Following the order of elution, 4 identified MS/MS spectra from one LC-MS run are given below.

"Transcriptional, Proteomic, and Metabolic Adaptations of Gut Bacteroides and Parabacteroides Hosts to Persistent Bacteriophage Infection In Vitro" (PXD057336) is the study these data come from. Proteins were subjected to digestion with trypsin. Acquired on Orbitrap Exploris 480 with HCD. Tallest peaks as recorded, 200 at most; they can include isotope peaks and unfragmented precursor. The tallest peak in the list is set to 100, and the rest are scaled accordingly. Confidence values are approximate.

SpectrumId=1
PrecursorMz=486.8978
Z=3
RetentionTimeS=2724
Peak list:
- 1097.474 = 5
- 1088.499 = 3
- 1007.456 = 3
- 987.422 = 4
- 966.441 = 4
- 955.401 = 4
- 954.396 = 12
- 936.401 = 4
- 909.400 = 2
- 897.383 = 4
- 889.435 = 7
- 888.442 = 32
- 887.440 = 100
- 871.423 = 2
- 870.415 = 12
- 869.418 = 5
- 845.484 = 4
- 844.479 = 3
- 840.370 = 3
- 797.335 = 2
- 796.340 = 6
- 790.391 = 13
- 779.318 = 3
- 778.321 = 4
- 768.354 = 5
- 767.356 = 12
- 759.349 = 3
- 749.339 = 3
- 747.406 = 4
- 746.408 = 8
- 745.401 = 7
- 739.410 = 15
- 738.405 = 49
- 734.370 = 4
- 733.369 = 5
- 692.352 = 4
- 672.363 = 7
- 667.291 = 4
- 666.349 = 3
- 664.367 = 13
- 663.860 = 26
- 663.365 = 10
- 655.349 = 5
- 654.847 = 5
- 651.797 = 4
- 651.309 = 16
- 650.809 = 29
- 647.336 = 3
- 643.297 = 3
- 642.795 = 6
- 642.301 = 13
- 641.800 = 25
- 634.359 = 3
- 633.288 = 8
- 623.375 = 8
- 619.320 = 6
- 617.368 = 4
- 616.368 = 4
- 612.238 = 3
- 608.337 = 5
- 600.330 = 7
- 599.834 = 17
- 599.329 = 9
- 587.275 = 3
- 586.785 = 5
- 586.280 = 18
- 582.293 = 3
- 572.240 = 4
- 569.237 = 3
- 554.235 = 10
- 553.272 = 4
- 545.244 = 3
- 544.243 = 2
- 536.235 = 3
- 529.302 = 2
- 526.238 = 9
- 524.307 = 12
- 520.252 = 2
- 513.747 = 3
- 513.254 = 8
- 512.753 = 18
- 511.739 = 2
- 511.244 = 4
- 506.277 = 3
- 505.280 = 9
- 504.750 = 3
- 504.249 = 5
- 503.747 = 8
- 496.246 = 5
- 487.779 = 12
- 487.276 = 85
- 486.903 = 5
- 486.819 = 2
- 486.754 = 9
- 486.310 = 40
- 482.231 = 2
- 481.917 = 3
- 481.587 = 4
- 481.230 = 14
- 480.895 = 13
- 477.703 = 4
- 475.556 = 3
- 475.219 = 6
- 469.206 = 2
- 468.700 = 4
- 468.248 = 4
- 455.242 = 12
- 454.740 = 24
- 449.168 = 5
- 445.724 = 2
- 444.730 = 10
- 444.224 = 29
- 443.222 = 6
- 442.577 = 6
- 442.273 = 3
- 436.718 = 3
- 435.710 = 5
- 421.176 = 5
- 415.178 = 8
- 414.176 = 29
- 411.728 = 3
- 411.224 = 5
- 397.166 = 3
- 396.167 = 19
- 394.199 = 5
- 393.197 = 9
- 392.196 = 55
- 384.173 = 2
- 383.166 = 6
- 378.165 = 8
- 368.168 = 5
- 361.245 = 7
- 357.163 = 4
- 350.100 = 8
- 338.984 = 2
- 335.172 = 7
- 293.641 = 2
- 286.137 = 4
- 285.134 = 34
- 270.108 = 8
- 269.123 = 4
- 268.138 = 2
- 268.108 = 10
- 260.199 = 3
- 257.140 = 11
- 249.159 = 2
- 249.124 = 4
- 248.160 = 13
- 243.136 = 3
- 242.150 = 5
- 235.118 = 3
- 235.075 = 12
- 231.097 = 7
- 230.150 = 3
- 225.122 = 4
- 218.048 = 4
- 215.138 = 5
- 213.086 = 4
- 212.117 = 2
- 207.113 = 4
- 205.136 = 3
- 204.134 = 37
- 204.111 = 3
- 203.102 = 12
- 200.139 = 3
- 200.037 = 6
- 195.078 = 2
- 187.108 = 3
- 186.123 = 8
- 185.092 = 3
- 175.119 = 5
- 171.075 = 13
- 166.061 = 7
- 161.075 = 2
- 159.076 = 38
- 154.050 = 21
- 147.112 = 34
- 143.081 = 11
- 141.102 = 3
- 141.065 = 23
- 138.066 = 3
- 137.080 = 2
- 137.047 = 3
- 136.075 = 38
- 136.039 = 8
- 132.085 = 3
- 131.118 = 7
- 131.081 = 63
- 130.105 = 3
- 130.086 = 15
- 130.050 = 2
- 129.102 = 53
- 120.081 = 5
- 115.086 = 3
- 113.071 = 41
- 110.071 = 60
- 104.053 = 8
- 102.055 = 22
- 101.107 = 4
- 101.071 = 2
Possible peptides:
#1 GTEFHPGNNIGMGK (99%)
Protein match: Large ribosomal subunit protein bL27 (rpmA, A0A3E4KZW0)
Residues: 42-55
Species: Bacteroides intestinalis
Fragment assignments:
m/z 101.11: K immonium
m/z 102.06: E immonium
m/z 104.05: M immonium
m/z 110.07: H immonium
m/z 120.08: F immonium
m/z 129.10: y1-H2O
m/z 130.09: y1-NH3
m/z 130.11: y1-H2O isotope
m/z 131.08: a2
m/z 132.09: a2 isotope
m/z 141.07: b2-H2O
m/z 147.11: y1
m/z 159.08: b2
m/z 186.12: y2-H2O
m/z 187.11: y2-NH3
m/z 203.10: internal TE-CO
m/z 204.13: y2
m/z 205.14: y2 isotope
m/z 213.09: internal TE-H2O
m/z 231.10: internal TE
m/z 235.12: internal HP
m/z 257.14: internal FH-CO
m/z 269.12: internal PGN
m/z 270.11: b3-H2O
m/z 285.13: internal FH
m/z 286.14: internal FH isotope
m/z 335.17: y3
m/z 378.17: internal TEF
m/z 383.17: internal PGNN
m/z 384.17: internal PGNN isotope
m/z 392.20: y4
m/z 393.20: y4 isotope
m/z 394.20: y4 2nd isotope
m/z 396.17: internal EFH-H2O
m/z 397.17: internal EFH-H2O isotope
m/z 414.18: internal EFH
m/z 415.18: internal EFH isotope
m/z 435.71: y9-NH3 2+
m/z 444.22: y9 2+
m/z 444.73: y9 2+ isotope
m/z 468.70: b9-H2O 2+
m/z 469.21: b9-H2O 2+ isotope
m/z 477.70: b9 2+
m/z 480.90: p-H2O 3+
m/z 481.23: p-H2O 3+ isotope
m/z 505.28: y5
m/z 512.75: y10 2+
m/z 513.25: y10 2+ isotope
m/z 553.27: internal PGNNIG
m/z 554.24: b5-H2O
m/z 572.24: b5
m/z 586.28: y11 2+
m/z 586.79: y11 2+ isotope
m/z 619.32: y6
m/z 641.80: y12-H2O 2+
m/z 642.30: y12-H2O 2+ isotope
m/z 650.81: y12 2+
m/z 651.31: y12 2+ isotope
m/z 733.37: y7
m/z 734.37: y7 isotope
m/z 790.39: y8
m/z 840.37: b8
m/z 870.42: y9-NH3
m/z 871.42: y9-NH3 isotope
m/z 887.44: y9
m/z 888.44: y9 isotope
m/z 936.40: b9-H2O
m/z 954.40: b9
m/z 955.40: b9 isotope
Another precursor seems to contribute: SM[Oxidation]DVYITK [z=2] - b2 235.08, y2 248.16, b3 350.10, y3 361.25, b4 449.17, y4 524.31, y5 623.38, y6 738.41

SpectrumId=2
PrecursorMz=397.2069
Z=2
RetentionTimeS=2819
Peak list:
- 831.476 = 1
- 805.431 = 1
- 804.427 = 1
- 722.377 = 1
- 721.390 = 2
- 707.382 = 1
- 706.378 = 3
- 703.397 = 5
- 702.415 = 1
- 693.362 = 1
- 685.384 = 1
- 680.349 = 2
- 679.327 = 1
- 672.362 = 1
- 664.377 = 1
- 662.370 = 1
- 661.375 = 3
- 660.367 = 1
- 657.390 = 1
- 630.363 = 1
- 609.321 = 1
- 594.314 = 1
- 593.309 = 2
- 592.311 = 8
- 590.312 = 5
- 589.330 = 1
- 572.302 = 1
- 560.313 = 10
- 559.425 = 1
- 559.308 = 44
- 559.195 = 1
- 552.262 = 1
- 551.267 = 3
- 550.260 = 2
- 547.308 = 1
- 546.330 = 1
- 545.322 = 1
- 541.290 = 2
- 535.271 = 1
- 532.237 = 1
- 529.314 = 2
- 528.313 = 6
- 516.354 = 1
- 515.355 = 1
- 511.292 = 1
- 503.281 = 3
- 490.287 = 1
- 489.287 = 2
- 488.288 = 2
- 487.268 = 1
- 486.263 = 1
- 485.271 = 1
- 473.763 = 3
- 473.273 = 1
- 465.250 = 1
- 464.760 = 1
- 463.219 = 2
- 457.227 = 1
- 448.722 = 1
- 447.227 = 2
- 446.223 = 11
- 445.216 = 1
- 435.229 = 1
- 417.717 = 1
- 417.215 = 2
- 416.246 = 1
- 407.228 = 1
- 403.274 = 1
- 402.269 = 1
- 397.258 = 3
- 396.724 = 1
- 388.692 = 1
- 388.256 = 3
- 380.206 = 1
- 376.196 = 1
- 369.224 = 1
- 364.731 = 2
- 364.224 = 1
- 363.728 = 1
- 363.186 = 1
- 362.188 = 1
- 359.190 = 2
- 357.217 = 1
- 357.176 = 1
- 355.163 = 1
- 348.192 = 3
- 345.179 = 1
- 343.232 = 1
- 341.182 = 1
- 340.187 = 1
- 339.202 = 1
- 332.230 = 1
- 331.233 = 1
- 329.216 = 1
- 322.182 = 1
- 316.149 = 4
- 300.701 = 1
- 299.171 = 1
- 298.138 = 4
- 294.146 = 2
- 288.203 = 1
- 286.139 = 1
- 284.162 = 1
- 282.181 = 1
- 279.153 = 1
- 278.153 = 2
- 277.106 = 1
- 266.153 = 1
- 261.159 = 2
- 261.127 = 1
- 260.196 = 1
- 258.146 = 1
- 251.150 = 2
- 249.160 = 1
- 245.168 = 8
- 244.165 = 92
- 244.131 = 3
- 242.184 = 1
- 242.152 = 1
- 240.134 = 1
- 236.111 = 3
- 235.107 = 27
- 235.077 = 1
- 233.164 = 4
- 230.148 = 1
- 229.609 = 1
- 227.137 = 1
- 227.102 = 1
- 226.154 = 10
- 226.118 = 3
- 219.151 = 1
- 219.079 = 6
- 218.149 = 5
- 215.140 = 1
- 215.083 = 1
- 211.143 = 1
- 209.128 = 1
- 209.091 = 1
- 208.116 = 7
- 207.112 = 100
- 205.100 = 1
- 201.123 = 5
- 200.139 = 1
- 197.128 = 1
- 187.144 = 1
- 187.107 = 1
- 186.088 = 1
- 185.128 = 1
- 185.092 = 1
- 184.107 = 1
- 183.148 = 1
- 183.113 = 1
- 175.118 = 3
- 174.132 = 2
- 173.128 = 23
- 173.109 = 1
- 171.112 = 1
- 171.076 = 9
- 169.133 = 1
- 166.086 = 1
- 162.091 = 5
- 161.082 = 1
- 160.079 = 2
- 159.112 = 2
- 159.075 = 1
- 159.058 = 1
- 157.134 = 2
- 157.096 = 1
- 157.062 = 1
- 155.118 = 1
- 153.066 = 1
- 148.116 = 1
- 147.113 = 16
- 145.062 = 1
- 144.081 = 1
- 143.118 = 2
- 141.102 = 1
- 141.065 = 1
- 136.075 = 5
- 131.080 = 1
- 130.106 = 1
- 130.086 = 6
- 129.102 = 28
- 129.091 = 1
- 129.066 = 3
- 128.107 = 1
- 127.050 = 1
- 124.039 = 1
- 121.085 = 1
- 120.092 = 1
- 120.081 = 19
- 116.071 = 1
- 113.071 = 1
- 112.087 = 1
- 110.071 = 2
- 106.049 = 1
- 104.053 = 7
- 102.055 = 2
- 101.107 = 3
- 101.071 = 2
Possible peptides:
#1 SFLSDPK (99%)
Fragment assignments:
m/z 101.11: K immonium
m/z 120.08: F immonium
m/z 121.09: F immonium isotope
m/z 129.10: y1-H2O
m/z 130.09: y1-NH3
m/z 130.11: y1-H2O isotope
m/z 147.11: y1
m/z 148.12: y1 isotope
m/z 173.13: internal LS-CO
m/z 174.13: internal LS-CO isotope
m/z 183.11: internal LS-H2O
m/z 201.12: internal LS
m/z 207.11: a2
m/z 208.12: a2 isotope
m/z 226.15: y2-H2O
m/z 227.14: y2-NH3
m/z 233.16: internal FL-CO
m/z 235.11: b2
m/z 236.11: b2 isotope
m/z 244.17: y2
m/z 245.17: y2 isotope
m/z 261.16: internal FL
m/z 298.14: internal LSD-H2O
m/z 316.15: internal LSD
m/z 341.18: y3-H2O
m/z 345.18: y6-NH3 2+
m/z 348.19: b3
m/z 359.19: y3
m/z 388.69: p-NH3 2+
m/z 407.23: a4
m/z 417.22: b4-H2O
m/z 435.23: b4
m/z 446.22: y4
m/z 447.23: y4 isotope
m/z 463.22: internal FLSD
m/z 532.24: b5-H2O
m/z 541.29: y5-H2O
m/z 559.31: y5
m/z 560.31: y5 isotope
m/z 706.38: y6
m/z 707.38: y6 isotope

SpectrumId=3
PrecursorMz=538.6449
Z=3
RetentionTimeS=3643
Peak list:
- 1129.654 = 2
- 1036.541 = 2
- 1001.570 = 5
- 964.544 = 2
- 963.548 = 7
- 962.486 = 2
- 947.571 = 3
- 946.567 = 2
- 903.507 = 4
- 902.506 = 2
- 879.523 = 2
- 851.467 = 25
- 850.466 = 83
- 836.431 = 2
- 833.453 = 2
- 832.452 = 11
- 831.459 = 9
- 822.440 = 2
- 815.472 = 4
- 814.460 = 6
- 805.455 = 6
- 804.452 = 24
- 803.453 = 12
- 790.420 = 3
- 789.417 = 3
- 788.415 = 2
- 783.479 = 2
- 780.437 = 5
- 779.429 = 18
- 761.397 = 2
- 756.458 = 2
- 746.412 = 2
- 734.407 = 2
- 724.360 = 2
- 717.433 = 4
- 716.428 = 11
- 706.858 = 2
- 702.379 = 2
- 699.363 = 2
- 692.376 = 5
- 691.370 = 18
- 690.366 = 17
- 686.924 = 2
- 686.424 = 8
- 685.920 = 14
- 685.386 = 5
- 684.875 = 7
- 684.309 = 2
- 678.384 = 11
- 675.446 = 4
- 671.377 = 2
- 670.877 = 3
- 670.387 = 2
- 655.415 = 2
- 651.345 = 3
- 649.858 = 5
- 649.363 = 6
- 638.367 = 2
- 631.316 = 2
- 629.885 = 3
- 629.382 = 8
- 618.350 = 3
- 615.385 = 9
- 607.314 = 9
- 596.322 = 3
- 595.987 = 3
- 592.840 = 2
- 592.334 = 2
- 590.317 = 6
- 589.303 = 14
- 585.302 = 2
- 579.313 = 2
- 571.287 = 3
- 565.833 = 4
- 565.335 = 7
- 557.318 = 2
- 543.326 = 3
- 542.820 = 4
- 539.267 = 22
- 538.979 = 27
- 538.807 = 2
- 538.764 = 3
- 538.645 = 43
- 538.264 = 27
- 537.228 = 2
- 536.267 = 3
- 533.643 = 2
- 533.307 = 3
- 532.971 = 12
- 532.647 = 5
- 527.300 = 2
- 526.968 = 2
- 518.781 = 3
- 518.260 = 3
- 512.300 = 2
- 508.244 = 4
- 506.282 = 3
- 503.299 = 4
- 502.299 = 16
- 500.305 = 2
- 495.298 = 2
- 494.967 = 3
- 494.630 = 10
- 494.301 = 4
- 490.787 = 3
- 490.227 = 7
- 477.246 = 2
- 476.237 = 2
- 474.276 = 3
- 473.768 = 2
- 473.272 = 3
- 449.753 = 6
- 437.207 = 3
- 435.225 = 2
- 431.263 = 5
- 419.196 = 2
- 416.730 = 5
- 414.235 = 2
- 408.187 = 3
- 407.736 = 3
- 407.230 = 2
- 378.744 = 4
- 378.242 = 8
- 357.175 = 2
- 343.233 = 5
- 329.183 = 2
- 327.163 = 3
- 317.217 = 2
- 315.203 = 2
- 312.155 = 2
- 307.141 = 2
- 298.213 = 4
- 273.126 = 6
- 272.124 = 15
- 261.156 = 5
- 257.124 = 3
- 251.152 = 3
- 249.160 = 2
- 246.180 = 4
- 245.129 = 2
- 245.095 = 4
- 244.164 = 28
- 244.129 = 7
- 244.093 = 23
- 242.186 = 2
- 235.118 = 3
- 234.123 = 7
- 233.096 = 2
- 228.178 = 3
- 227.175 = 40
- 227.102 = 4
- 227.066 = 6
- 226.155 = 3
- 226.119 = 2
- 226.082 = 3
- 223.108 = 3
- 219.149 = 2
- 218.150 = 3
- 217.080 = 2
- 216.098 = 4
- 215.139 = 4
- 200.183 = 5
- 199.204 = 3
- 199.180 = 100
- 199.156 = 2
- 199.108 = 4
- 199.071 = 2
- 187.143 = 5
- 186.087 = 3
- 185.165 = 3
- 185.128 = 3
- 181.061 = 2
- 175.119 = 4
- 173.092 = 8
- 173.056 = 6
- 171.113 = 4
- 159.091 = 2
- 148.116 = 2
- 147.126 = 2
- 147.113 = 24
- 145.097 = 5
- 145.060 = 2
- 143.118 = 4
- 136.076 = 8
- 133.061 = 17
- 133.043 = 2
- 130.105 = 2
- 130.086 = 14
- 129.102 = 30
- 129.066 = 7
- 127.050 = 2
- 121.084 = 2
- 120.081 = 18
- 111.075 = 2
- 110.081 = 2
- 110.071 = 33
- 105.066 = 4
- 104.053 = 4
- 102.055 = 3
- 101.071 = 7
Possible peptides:
#1 DQLKKGIDTLANAVK (99%)
Protein match: Chaperonin GroEL (groL, A0A414L7M1)
Residues: 13-27
Species: Bacteroides intestinalis
Fragment assignments:
m/z 101.07: Q immonium
m/z 129.10: y1-H2O
m/z 130.09: y1-NH3
m/z 130.11: y1-H2O isotope
m/z 147.11: y1
m/z 148.12: y1 isotope
m/z 216.10: a2
m/z 226.08: b2-H2O
m/z 227.07: b2-NH3
m/z 244.09: b2
m/z 245.10: b2 isotope
m/z 246.18: y2
m/z 257.12: internal ANA
m/z 317.22: y3
m/z 329.18: a3
m/z 357.18: b3
m/z 407.23: y8-H2O 2+
m/z 414.24: y4-NH3
m/z 431.26: y4
m/z 449.75: b8 2+
m/z 500.31: y14 3+
m/z 502.30: y5
m/z 503.30: y5 isotope
m/z 532.65: p-H2O 3+
m/z 532.97: p-NH3 3+
m/z 533.31: p-NH3 3+ isotope
m/z 533.64: p-NH3 3+ 2nd isotope
m/z 538.65: p 3+
m/z 538.98: p 3+ isotope
m/z 565.34: y11 2+
m/z 565.83: y11 2+ isotope
m/z 592.33: b11 2+
m/z 592.84: b11 2+ isotope
m/z 615.39: y6
m/z 629.38: y12 2+
m/z 629.89: y12 2+ isotope
m/z 649.36: b12 2+
m/z 670.39: b6
m/z 684.88: b13 2+
m/z 685.92: y13 2+
m/z 686.42: y13 2+ isotope
m/z 686.92: y13 2+ 2nd isotope
m/z 716.43: y7
m/z 717.43: y7 isotope
m/z 734.41: b14 2+
m/z 783.48: b7
m/z 831.46: y8
m/z 1001.57: y10
m/z 1129.65: y11
Another precursor seems to contribute: LIATATYVPK [z=2] - b2 227.18, y2 244.16, b3 298.21, y3 343.23, y6 678.38, y7 779.43, y8 850.47, y9 963.55

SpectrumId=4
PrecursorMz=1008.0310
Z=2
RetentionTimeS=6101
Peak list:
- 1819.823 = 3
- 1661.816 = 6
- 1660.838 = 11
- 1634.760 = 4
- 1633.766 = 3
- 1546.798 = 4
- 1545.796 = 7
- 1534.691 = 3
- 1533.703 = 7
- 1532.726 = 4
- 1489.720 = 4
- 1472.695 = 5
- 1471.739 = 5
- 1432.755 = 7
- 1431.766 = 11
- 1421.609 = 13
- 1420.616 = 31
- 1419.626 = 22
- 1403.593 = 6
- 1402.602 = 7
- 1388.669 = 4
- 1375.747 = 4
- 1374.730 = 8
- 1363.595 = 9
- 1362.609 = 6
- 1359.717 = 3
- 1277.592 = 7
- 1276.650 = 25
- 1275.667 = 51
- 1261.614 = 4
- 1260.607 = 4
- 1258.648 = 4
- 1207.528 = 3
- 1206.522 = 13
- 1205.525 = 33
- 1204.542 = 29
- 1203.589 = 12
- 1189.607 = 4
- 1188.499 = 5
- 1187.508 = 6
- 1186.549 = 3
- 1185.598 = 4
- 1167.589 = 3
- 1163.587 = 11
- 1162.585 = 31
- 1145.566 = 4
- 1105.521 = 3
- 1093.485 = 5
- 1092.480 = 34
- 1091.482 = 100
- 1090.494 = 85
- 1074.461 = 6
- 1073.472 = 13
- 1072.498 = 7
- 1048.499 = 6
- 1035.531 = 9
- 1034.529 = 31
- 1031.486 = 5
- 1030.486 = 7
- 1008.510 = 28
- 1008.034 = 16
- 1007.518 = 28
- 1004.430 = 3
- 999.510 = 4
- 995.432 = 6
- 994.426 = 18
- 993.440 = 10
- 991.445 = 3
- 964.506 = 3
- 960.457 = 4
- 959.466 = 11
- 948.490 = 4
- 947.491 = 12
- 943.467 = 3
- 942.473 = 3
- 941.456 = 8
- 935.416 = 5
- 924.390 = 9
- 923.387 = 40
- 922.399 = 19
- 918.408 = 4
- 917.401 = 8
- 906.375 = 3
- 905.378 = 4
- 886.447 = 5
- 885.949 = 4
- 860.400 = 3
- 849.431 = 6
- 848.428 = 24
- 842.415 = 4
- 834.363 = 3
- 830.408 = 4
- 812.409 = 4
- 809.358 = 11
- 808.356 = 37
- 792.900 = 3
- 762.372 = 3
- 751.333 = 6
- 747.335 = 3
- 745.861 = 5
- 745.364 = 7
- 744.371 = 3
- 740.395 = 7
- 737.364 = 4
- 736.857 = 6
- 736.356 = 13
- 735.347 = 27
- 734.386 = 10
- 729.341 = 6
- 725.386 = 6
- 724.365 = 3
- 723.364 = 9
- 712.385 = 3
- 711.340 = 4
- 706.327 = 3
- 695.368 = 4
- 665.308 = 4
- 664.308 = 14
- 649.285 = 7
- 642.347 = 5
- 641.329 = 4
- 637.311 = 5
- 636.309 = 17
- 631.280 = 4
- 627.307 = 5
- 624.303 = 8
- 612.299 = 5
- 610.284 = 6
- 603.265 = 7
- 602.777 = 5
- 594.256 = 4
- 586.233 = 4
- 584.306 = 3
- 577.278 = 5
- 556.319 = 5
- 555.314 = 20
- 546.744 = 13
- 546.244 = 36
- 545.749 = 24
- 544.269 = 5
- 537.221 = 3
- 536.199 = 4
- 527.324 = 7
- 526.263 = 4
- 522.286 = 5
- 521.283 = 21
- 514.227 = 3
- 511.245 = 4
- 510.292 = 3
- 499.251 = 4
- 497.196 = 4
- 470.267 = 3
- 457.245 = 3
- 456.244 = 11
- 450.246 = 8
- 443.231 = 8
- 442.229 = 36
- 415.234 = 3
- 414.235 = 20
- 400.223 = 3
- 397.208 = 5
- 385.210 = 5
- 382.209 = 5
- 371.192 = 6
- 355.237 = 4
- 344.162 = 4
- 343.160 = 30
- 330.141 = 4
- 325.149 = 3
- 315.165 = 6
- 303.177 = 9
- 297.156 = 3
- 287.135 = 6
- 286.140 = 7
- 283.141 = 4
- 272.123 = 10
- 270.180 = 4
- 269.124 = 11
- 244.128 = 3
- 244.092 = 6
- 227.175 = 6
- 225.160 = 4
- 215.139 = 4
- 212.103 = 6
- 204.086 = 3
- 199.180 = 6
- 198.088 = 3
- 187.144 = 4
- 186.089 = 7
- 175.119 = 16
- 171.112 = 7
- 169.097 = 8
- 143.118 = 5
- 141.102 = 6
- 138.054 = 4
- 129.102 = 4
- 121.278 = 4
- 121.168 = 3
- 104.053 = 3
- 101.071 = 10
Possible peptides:
#1 ILQDNGVLQSVIASC[Carbamidomethyl]LER (99%)
Protein match: 3-deoxy-D-manno-octulosonate 8-phosphate phosphatase KdsC (DWX27_21055, A0A415NDG0)
Residues: 150-167
Species: Bacteroides intestinalis
Fragment assignments:
m/z 101.07: Q immonium
m/z 175.12: y1
m/z 199.18: a2
m/z 227.18: b2
m/z 270.18: internal GVL
m/z 287.14: y2-NH3
m/z 297.16: internal QSV-H2O
m/z 315.17: internal QSV
m/z 355.24: b3
m/z 400.22: y3-NH3
m/z 470.27: b4
m/z 577.28: y4
m/z 584.31: b5
m/z 624.30: b6-NH3
m/z 641.33: b6
m/z 664.31: y5
m/z 665.31: y5 isotope
m/z 723.36: b7-NH3
m/z 724.37: b7-NH3 isotope
m/z 735.35: y6
m/z 736.36: y6 isotope
m/z 737.36: y6 2nd isotope
m/z 740.40: b7
m/z 830.41: y7-H2O
m/z 848.43: y7
m/z 849.43: y7 isotope
m/z 885.95: y16-H2O 2+
m/z 886.45: y16-NH3 2+
m/z 942.47: y17-H2O 2+
m/z 947.49: y8
m/z 948.49: y8 isotope
m/z 964.51: b9-NH3
m/z 999.51: p-NH3 2+
m/z 1008.03: p 2+
m/z 1034.53: y9
m/z 1035.53: y9 isotope
m/z 1145.57: y10-NH3
m/z 1162.59: y10
m/z 1163.59: y10 isotope
m/z 1258.65: y11-NH3
m/z 1275.67: y11
m/z 1374.73: y12
m/z 1431.77: y13
m/z 1545.80: y14
m/z 1546.80: y14 isotope
m/z 1660.84: y15
Another precursor seems to contribute: VADGVISTSEMIGQTLGSANPANGDDAFQR [z=3] - b2 171.11, b3 286.14, y2 303.18, b4 343.16, b5 442.23, y3 450.25, y4 521.28, b6 555.31, y5 636.31, b7 642.35, y6 751.33, y7 808.36, y8 922.40, b10 959.47, y9 993.44, y10 1090.49, b12 1203.59, b13 1260.61, y13 1362.61, b14 1388.67, y14 1419.63, b15 1489.72